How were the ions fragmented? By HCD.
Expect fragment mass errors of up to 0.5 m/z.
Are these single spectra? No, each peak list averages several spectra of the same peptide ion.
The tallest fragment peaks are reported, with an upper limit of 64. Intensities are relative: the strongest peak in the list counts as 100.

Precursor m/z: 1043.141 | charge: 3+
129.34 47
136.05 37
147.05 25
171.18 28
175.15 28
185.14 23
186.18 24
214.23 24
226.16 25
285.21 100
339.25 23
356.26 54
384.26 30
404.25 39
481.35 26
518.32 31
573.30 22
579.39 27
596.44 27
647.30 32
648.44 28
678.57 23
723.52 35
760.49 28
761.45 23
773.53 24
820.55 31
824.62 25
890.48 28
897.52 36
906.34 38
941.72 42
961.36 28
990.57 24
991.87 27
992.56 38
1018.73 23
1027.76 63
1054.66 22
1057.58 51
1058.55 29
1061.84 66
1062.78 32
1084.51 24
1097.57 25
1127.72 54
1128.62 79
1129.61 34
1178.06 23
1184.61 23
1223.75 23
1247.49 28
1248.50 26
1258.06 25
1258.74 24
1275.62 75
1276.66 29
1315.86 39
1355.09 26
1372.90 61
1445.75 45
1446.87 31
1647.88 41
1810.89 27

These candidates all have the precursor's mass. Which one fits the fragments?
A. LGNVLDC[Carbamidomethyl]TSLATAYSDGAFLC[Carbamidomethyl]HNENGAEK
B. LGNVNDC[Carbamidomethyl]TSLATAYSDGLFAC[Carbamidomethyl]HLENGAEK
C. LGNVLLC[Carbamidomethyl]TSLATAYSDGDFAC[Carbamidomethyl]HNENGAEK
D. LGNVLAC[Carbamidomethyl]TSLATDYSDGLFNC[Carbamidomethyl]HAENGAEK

The answer is B, LGNVNDC[Carbamidomethyl]TSLATAYSDGLFAC[Carbamidomethyl]HLENGAEK. b and y ions that find a matching peak: 22 for A, 29 for B, 14 for C and 15 for D.

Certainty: 99%
Ions assigned: 136.05 immonium Y; 147.05 y1; 171.18 b2; 285.21 b3; 356.26 a4; 384.26 b4; 404.25 y4; 481.35 b5-NH3 or b9^2+; 518.32 y5; 573.30 b11^2+; 647.30 y6; 760.49 y7; 773.53 b7; 824.62 y15^2+; 897.52 y8; 906.34 y16^2+; 941.72 y17^2+; 961.36 b9; 991.87 y18^2+ or b19-H2O^2+; 1018.73 y19-H2O^2+; 1027.76 y19^2+; 1057.58 y9; 1058.55 y9 13C; 1127.72 y21^2+; 1128.62 y10; 1129.61 y10 13C; 1178.06 y22^2+; 1184.61 b22^2+; 1258.06 y23^2+; 1275.62 y11; 1276.66 y11 13C; 1315.86 y24^2+; 1372.90 y25^2+; 1445.75 y13; 1446.87 y13 13C; 1647.88 y15; 1810.89 y16